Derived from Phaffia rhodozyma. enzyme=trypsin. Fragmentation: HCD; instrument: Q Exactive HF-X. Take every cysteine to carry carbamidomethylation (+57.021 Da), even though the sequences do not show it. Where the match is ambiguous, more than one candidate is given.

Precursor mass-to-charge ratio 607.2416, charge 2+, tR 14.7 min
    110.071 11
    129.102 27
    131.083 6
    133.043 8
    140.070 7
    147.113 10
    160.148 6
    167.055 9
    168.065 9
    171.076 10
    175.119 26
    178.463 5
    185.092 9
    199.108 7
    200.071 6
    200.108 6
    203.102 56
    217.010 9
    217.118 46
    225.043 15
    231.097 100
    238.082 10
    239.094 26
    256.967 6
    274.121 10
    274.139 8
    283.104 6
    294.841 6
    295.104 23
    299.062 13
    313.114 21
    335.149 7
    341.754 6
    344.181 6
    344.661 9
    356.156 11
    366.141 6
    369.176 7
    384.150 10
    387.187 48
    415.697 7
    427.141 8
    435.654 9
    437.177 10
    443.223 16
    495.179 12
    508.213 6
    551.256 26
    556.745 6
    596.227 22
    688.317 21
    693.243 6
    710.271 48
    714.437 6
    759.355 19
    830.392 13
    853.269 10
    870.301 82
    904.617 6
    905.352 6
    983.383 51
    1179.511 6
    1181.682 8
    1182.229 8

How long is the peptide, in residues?
It contains 9 residues.

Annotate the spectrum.
Imm-C(cam)	133.04
y1	175.12
a2	203.10
b2	231.10
int IC	274.12
y2	335.15
b3	344.18
y6-NH3(2+)	427.14
y6(2+)	435.65
y3	495.18
y4	596.23
y5-NH3	693.24
y5	710.27
y6-NH3	853.27
y6	870.30
y7	983.38

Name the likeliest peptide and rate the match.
{"TEICNTCCR": "99%"}

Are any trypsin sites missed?
No missed cleavages.

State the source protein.
Pre-mRNA-splicing factor SLT11 (A0A0F7SX95), residues 65 to 73.